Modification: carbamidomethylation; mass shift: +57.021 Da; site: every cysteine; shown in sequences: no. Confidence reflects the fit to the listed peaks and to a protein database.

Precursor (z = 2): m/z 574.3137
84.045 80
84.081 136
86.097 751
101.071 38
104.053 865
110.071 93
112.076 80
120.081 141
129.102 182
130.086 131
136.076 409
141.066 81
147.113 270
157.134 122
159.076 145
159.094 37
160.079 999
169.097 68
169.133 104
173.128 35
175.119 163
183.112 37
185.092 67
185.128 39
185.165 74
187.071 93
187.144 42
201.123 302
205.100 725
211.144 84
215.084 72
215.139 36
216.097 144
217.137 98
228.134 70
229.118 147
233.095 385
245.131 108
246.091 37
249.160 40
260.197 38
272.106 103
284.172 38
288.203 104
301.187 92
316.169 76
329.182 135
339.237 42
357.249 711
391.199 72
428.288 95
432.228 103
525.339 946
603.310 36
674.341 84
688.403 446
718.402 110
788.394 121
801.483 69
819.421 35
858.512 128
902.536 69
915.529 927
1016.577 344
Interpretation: MTGGLYPAPLK
Confidence: very strong, 99%
Other candidates: n/a
Elemental formula: C53H86N12O14S | Calculated monoisotopic mass: 1146.6107 Da | Precursor error: +1.9 ppm | Intensity explained: 69% | Precursor neutral mass: 1146.613 Da | Stretches of unproven order: none
Matched peaks: y1 147.113 | y2 260.197 | y3 357.249 | y4 428.288 | y5 525.339 | y6 688.403 | y7 801.483 | y8 858.512 | y9 915.529 | y10 1016.577 | b2 233.095 | y1-H2O 129.102 | y1-NH3 130.086 | y3-H2O 339.237 | b2-H2O 215.084 | b3-H2O 272.106 | a2 205.100 | internal-TG-H2O 141.066 | internal-TG 159.076 | internal-PA 169.097 | internal-PL 211.144 | internal-TGG 216.097 | internal-GGL 228.134 | internal-TGGL 329.182 | internal-GGLY 391.199 | imm K-NH3 84.081 | imm L/I 86.097 | imm M 104.053 | imm Y 136.076

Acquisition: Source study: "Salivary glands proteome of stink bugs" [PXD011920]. Sample details: material: salivary glands (mature females); extract: soluble protein, trypsin digest. enzyme=trypsin. What were the spectra measured on? Q Exactive Plus.